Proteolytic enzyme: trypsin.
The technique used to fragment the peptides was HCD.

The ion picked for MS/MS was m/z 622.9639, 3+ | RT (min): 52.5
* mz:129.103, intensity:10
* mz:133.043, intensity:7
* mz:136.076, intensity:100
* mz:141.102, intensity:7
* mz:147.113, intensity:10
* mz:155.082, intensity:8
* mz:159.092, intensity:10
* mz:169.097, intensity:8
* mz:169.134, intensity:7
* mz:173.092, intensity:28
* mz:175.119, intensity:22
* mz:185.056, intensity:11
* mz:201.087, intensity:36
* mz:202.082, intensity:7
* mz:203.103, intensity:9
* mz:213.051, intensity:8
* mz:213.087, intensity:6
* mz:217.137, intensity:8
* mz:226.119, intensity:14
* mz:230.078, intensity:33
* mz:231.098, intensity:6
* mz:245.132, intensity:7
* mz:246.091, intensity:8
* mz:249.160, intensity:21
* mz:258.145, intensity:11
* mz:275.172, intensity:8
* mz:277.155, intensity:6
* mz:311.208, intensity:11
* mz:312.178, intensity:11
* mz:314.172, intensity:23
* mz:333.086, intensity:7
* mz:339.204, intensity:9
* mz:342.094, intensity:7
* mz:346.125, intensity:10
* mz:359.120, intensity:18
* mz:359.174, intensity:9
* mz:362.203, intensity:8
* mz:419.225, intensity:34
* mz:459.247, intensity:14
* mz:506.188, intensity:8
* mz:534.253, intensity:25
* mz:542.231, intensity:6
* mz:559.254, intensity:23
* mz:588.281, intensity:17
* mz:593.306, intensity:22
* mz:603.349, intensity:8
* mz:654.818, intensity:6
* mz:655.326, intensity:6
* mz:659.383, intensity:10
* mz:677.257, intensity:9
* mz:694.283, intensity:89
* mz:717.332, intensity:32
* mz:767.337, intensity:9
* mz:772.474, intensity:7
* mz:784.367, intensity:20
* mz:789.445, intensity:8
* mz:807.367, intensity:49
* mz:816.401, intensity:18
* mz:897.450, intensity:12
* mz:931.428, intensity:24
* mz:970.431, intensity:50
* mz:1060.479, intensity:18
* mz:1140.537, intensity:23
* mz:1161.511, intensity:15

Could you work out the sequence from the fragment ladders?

The precursor sits at m/z 622.9639 with charge 3+, so the neutral mass is 1865.870 Da.

Starting from water plus a proton (19.018), the y series reads from the C-terminus:
y1 147.113: +128.095 = K
y2 275.172: +128.059 = Q
y3 362.203: +87.031 = S
y4 419.225: +57.022 = G
y5 534.253: +115.028 = D
y6 694.283: +160.030 = C(+57.02)
y7 807.367: +113.084 = L/I
y8 970.431: +163.064 = Y
y10 1140.537: +170.106 = possibly A + V, or G + L/I (order not shown)
Last y ion to whole peptide (MH+): 726.34 = unidentified residues

b ions, from the N-terminus, starting at a proton (1.007):
b2 201.087: +200.080 = possibly A + E (order not shown)
b3 314.172: +113.085 = L/I
b5 559.254: +245.082 = possibly M + N (order not shown)
b? 784.367: +225.113 = possibly P + Q (order not shown)
b? 897.450: +113.083 = L/I

Across the two ladders, b 559.254 to the complement of y 1140.537: 168.09 = possibly A + P (order not shown)
Across the two ladders, b 784.367 to the complement of y 1140.537: 57.02 = G

These steps get as far as <200.080>L<245.082><168.09>GLYLC(+57.02)DGSQK, leaving the gaps open. Leu and Ile weigh the same, so both are written L.

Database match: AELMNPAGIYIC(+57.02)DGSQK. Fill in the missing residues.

The gap of 200.080 is AE, calculated 200.080.
The gap of 245.082 is MN, calculated 245.083.
The gap of 168.09 is PA, calculated 168.090.
The peptide's calculated mass is 1865.865 Da.

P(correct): 0.99
Explained peaks: imm. Y (136.08); y6 (694.28); y8 (970.43); y7 (807.37); b2 (201.09); y4 (419.23); a2 (173.09); y5 (534.25); b5 (559.25); b3 (314.17); y10 (1140.54); internal IY-CO (249.16); b8 (784.37); internal PAG (226.12); b9 (897.45); y2-NH3 (258.15); y1-H2O (129.10); y1 (147.11); internal PAGI (339.20); b8-NH3 (767.34); internal LMN (359.17); y6-NH3 (677.26); y3 (362.20); internal PA (169.10); internal MN (246.09); y2 (275.17); internal LM-CO (217.14); internal C(+57.02)DG (333.09); internal PA-CO (141.10); internal LM (245.13); imm. C(cam) (133.04); b5-NH3 (542.23); y12++ (654.82); y12++ iso1 (655.33); internal IY (277.16)
Looks chimeric with: DNEFMTADNYETEDVEEFHR, 4+, precursor 623.51. Ions: y1 (175.12); b2 (230.08); y2 (312.18); b3 (359.12); y3 (459.25); b4 (506.19); y5 (717.33); y6 (816.40); y7 (931.43); y9 (1161.51)